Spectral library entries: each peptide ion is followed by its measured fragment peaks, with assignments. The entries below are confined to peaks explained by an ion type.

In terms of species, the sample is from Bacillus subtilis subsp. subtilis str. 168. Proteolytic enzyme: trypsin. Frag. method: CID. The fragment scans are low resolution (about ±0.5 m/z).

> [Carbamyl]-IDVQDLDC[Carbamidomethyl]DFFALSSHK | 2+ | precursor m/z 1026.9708
1326.61 <100> = y11
1211.61 <68> = y10
948.93 <63> = y16^2
891.40 <46> = y15^2
1554.79 <45> = y13
1439.67 <38> = y12
936.59 <37> = y8
458.15 <32> = y4
789.40 <26> = y7
571.27 <20> = y5
642.45 <19> = y6
1051.70 <18> = y9
842.05 <18> = y14^2
1682.85 <16> = y14 or b14
1665.79 <14> = b14-17 or y14-17
371.12 <14> = y3 or b3
1264.72 <12> = b10
1193.75 <11> = y10-18
720.47 <10> = y12^2
1411.50 <10> = b11
777.89 <10> = y13^2
1308.59 <9> = y11-18
614.39 <9> = b5
974.49 <9> = a8
Match confidence: fairly confident, 85%

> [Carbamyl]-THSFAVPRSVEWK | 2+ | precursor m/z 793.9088
901.63 <100> = y7
587.40 <63> = b5
902.63 <45> = y7 iso1
686.55 <36> = b6
1254.82 <36> = b11
722.14 <32> = y12^2
1071.71 <27> = y9
1305.83 <18> = y11
1255.82 <18> = b11 iso1
1072.78 <17> = y9 iso1
351.17 <16> = b3-18
1218.86 <15> = y10
333.17 <14> = y2
588.35 <13> = b5 iso1
498.33 <10> = b4-18
687.45 <9> = b6 iso1
1000.62 <9> = y8
658.43 <9> = a6
Match confidence: fairly confident, 90%